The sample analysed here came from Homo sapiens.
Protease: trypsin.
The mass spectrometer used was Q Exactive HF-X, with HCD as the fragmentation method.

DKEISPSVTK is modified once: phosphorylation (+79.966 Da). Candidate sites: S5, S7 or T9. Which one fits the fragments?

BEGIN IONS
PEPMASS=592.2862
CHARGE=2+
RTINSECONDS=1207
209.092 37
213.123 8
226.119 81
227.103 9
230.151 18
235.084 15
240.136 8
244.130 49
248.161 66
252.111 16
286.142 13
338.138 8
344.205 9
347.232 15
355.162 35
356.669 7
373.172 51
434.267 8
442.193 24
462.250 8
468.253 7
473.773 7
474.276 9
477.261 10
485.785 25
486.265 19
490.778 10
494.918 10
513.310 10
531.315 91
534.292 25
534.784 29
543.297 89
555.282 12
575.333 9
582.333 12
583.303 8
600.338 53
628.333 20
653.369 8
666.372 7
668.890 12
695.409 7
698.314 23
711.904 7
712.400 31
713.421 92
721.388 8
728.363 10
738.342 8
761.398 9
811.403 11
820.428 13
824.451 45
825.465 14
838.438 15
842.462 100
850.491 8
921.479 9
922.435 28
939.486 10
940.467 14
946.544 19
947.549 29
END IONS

Ion evidence (y4 at 434.267 and y5 at 531.315) fits S5, not S7. A modification at S5 accounts for y2 at 248.161, y3 at 347.232 and y5 at 531.315, whereas one at T9 does not. The peptide is DKEIS[Phospho]PSVTK, with the modification on S5.

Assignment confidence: 0.99
Fragment matches: 226.119 b2-H2O | 227.103 b2-NH3 | 230.151 y2-H2O | 244.130 b2 | 248.161 y2 | 347.232 y3 | 355.162 b3-H2O | 373.172 b3 | 434.267 y4 | 485.785 y9-H3PO4^2 | 513.310 y5-H2O | 531.315 y5 | 543.297 prec-H3PO4^2 | 555.282 b5-H3PO4 | 600.338 y6-H3PO4 | 698.314 y6 | 713.421 y7-H3PO4 | 811.403 y7 | 838.438 b8-H3PO4 | 842.462 y8-H3PO4 | 922.435 y8-H2O | 939.486 b9-H3PO4